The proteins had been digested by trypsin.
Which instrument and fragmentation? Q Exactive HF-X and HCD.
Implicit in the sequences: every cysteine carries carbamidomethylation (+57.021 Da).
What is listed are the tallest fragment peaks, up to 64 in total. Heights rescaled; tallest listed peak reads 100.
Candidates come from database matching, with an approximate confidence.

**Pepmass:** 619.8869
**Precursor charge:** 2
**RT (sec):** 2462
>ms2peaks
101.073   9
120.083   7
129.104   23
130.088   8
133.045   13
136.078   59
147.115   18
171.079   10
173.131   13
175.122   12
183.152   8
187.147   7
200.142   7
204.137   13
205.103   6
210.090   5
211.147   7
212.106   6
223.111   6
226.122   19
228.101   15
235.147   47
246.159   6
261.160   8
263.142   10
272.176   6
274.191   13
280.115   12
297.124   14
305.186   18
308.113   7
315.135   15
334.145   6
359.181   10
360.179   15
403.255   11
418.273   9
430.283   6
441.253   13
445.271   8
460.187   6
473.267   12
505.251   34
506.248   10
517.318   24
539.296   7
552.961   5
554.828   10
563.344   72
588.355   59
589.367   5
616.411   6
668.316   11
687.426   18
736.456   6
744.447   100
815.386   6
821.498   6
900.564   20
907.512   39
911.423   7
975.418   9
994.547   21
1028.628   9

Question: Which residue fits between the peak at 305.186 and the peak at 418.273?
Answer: Observed difference: 113.087. Matching residue: leucine or isoleucine (L/I). Residue mass: 113.084.

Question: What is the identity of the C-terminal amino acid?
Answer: That is lysine (K).

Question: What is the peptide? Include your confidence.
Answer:
1. IPQGQVVVITGK - 99%

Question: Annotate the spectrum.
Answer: {"imm Q": 101.073, "y_1-H2O": 129.104, "y_1-NH3": 130.088, "y_1": 147.115, "a_2": 183.152, "y_2": 204.137, "b_2": 211.147, "y_3": 305.186, "y_4": 418.273, "y_11-NH3(2+)": 554.828, "y_11(2+)": 563.344, "y_6": 616.411, "b_8": 821.498, "y_9": 900.564, "y_10": 1028.628}
Another precursor seems to contribute: GSTSYGVASALAR, 2+, precursor 620.33. Ions: y_1 175.122, y_2 246.159, y_4 430.283, y_5 517.318, y_6 588.355, y_7 687.426, y_8 744.447, y_9 907.512, y_10 994.547